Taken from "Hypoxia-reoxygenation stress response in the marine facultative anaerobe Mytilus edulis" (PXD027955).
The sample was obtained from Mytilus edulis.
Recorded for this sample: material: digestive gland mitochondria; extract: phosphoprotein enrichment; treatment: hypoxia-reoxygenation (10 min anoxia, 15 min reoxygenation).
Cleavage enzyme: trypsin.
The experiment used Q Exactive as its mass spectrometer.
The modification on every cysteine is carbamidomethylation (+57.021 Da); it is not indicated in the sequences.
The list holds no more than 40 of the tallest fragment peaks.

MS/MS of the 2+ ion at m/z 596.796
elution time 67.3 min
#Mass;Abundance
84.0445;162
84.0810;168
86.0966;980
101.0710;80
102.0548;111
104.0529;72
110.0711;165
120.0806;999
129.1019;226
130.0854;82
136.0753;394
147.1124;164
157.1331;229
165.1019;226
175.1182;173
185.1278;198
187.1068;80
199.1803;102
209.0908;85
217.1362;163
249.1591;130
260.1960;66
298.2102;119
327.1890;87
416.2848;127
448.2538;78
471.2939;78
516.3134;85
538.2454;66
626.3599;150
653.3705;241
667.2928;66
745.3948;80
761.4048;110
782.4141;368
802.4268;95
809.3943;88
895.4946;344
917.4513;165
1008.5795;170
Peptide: FQDGDVDGVIK
Estimated confidence: almost certain
Mods: none | Calculated monoisotopic mass: 1191.5772 Da | Explained intensity: 44% | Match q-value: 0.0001 | Protein: 10-formyltetrahydrofolate dehydrogenase (MEDL_29283, A0A8S3S4L6) | Order not fixed by the main ion series: F1-Q2, G4-D7, G8-V9
Annotation:
- imm Q-NH3, 84.0445
- imm K-NH3, 84.0810
- imm L/I, 86.0966
- imm Q, 101.0710
- imm F, 120.0806
- y1-H2O, 129.1019
- y1-NH3, 130.0854
- y1, 147.1124
- y2, 260.1960
- y4, 416.2848
- y8, 802.4268
- y9, 917.4513
Likely interfering peptide: ALIIEHELVR (2+), giving y1 175.1182, b2 185.1278, b3 298.2102, y4 516.3134, y5 653.3705, y6 782.4141, y7 895.4946, y8 1008.5795